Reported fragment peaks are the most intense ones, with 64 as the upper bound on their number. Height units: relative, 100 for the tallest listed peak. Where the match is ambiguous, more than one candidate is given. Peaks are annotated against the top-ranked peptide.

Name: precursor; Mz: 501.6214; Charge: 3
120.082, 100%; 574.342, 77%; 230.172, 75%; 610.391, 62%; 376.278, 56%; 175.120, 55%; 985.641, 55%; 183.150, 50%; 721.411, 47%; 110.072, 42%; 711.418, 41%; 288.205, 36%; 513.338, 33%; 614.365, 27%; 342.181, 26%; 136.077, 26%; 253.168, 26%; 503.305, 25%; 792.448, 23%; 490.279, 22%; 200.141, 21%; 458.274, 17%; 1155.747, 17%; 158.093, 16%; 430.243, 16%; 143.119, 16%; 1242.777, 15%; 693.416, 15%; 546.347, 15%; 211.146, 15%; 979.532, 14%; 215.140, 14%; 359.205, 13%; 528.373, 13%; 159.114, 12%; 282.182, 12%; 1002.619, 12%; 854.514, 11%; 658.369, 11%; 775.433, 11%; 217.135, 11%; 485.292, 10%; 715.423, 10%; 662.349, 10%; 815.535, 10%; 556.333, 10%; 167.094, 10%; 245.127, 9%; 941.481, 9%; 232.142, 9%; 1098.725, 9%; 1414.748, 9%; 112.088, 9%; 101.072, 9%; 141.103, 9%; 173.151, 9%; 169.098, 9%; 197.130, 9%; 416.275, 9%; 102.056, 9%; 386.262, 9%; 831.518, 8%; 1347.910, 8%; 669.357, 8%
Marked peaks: y1 at 175.12, y3 at 359.21, y4 at 430.24, y6 at 614.37, y7 at 711.42, b2 at 416.28, b3 at 503.31, b4 at 574.34, b5 at 721.41, b6 at 792.45, y1-NH3 at 158.09, y2-NH3 at 245.13, y3-NH3 at 342.18, b3-H2O at 485.29, b4-H2O at 556.33, a4 at 546.35, a5 at 693.42, int. API at 282.18, imm. R-NH3 at 112.09, imm. F at 120.08, tag ion at 230.17
Plausible peptides:
1. [TMT6plex]-SVSAFAPIAAPSR	firm, 99%
Precursor mass error: -2.1 ppm | Explained intensity: 45% | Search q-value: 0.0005

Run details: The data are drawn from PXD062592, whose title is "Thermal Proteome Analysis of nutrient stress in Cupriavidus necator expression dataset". The sample material stems from Cupriavidus necator H16. The sample: strain: H16; material: cells. Digestion enzyme: trypsin. Data were collected on Q Exactive. Fragment m/z values are singly charged equivalents where a charge could be assigned, and as recorded otherwise.